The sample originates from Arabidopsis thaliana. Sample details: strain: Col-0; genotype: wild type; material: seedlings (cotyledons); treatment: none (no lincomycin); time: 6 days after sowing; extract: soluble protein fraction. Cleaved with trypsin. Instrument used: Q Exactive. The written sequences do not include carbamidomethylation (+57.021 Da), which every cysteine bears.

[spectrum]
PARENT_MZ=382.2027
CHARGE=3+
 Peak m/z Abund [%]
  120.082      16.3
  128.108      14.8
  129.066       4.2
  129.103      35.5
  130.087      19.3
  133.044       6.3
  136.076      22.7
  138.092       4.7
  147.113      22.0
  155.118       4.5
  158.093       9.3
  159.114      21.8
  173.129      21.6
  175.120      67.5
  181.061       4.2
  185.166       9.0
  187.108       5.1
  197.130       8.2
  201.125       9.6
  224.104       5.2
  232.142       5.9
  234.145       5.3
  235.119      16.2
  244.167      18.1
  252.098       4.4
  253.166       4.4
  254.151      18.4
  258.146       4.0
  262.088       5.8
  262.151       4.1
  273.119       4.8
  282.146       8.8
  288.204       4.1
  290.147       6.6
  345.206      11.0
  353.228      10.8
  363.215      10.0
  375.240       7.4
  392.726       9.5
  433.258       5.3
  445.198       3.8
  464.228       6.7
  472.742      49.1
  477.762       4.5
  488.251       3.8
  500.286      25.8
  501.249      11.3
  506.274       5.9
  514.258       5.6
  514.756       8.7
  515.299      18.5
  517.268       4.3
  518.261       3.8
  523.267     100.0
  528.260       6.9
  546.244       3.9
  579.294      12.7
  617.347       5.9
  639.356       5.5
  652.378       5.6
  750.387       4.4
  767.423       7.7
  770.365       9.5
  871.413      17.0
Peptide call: VTCQRPIDR
ID confidence: very strong
Mods: only the fixed ones
Calculated mass: 1143.5819 Da
Precursor mass error: +3.8 ppm
Cleavages seen: 6 of 8
Observed mass: 1143.586 Da
Stretches of unproven order: Q4-R5, P6-I7
What each peak is: C(cam) immonium at 133.044, y1-17 at 158.093, a2 at 173.129, y1 at 175.120, b2 at 201.125, internal TC at 262.088, y2-17 at 273.119, y2 at 290.147, y6^2+ at 392.726, internal CQR at 445.198, y7-17^2+ at 464.228, y7^2+ at 472.742, y4 at 500.286, y8-18^2+ at 514.258, y8-17^2+ at 514.756, y8^2+ at 523.267, y5-17 at 639.356, y6-17 at 767.423